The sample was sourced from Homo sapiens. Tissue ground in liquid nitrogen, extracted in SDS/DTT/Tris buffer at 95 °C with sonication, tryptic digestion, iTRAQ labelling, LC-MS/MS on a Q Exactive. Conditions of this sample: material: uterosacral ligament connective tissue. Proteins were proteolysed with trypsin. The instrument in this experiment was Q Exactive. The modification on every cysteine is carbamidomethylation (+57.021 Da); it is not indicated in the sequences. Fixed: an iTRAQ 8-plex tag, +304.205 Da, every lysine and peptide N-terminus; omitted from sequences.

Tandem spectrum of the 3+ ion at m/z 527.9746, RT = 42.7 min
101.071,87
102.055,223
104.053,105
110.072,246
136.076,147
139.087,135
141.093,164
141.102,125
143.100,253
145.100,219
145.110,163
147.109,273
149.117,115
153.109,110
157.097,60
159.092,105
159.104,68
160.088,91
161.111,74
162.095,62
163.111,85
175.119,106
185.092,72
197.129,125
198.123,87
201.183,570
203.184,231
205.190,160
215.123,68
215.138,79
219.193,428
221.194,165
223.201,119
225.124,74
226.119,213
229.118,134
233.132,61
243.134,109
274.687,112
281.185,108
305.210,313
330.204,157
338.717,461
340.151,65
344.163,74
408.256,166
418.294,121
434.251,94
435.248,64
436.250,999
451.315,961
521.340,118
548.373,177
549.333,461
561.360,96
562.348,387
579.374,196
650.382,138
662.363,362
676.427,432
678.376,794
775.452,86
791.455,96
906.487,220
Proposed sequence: MLEIDPQK
Conf.: 0.99
Modifications: only the fixed ones
Theoretical neutral mass: 1580.9057 Da
Precursor error: -2.4 ppm
Explained intensity: 55%
Bond coverage: 7 of 7
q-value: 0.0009
Observed mass: 1580.902 Da
Fragment assignments: 101.071 -> imm Q | 102.055 -> imm E | 104.053 -> imm M | 198.123 -> PQ-CO internal | 215.138 -> LE-CO internal | 225.124 -> LE-H2O internal | 226.119 -> PQ internal | 229.118 -> ID internal | 243.134 -> LE internal | 305.210 -> cleaved tag | 330.204 -> y3-NH3++ | 338.717 -> y3++ | 408.256 -> a1 | 436.250 -> b1 | 451.315 -> y1 | 521.340 -> a2 | 549.333 -> b2 | 561.360 -> y2-H2O | 562.348 -> y2-NH3 | 579.374 -> y2 | 650.382 -> a3 | 676.427 -> y3 | 678.376 -> b3 | 791.455 -> b4 | 906.487 -> b5